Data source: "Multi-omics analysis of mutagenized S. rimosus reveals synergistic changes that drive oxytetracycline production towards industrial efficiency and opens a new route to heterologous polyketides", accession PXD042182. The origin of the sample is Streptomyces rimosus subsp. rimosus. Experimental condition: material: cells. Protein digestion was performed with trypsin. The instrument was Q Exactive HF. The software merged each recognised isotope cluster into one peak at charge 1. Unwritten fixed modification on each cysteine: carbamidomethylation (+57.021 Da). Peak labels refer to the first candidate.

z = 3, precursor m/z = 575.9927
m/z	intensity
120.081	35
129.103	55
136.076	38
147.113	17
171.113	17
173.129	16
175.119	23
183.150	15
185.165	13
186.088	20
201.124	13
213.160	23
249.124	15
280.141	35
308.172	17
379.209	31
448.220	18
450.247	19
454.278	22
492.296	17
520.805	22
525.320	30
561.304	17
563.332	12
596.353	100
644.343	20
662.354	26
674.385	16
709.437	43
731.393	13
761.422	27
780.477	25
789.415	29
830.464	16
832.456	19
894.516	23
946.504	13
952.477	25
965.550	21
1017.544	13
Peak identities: y1 (147.113), y4 (454.278), y5 (525.320), y6 (596.353), y7 (709.437), y8 (780.477), y9 (894.516), y10 (965.550), b4 (448.220), b5 (561.304), b6 (662.354), b7 (761.422), b8 (832.456), b9 (946.504), b10 (1017.544), y1-18 (129.103), y2-17 (201.124), b6-18 (644.343), VA internal (171.113), AN internal (186.088), AAH internal (280.141), AHV internal (308.172), AAHV internal (379.209), imm(F) (120.081)
Best hit: GDKFLTVANALAAHVAK
Assignment confidence: 99%
Not ruled out: n/a
Modifications: none
Calculated mass: 1724.9574 Da
Precursor mass error: -0.6 ppm
Share of listed intensity explained: 68%
Bonds covered: 11 of 16
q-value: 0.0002
Neutral mass: 1724.956 Da